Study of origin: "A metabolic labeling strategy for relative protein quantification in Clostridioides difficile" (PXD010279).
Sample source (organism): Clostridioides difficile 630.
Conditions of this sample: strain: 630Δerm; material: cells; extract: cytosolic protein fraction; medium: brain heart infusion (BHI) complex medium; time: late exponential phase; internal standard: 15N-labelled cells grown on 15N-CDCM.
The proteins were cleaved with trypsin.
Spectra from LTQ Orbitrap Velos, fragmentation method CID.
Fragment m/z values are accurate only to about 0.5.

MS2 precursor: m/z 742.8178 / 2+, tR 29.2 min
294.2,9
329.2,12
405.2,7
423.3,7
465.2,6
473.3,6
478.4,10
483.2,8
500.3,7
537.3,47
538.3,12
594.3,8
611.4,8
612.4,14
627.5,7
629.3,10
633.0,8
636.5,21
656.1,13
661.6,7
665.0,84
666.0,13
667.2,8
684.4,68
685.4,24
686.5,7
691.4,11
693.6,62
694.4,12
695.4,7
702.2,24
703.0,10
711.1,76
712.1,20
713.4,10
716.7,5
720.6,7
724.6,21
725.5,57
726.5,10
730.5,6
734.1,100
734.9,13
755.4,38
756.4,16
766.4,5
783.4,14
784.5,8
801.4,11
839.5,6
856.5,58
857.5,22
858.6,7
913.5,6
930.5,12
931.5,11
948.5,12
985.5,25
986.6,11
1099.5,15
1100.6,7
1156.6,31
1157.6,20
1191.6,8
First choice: VGGN[Deamidated]GNETAFNEM[Oxidation]K
Assignment confidence: high, 98%
Calculated monoisotopic mass: 1483.6249 Da
Precursor error: -2.6 ppm
From protein: Hemagglutinin/adhesin cwpV (cwpV, Q188W0)
Residues: 312-325
Precursor neutral mass: 1483.621 Da
Stretches of unproven order: M13-K14
Fragment matches: y2 294.2, b4 329.2, y3-H2O 405.2, y3 423.3, b6-NH3 483.2, b6 500.3, y4 537.3, y4 iso1 538.3, b7-H2O 611.4, b7-NH3 612.4, y11-H2O++ 627.5, b7 629.3, y11++ 636.5, y12++ 665.0, y5 684.4, y5 iso1 685.4, y13++ 693.6, b8-NH3 713.4, b8 730.5, precursor-H2O++ 734.1, y6 755.4, y6 iso1 756.4, b9-H2O 783.4, b9-H2O iso1 784.5, b9 801.4, y7-NH3 839.5, y7 856.5, y7 iso1 857.5, b10-H2O 930.5, b10 948.5, y8 985.5, y8 iso1 986.6, y9 1099.5, y9 iso1 1100.6, y10 1156.6, y10 iso1 1157.6, b12 1191.6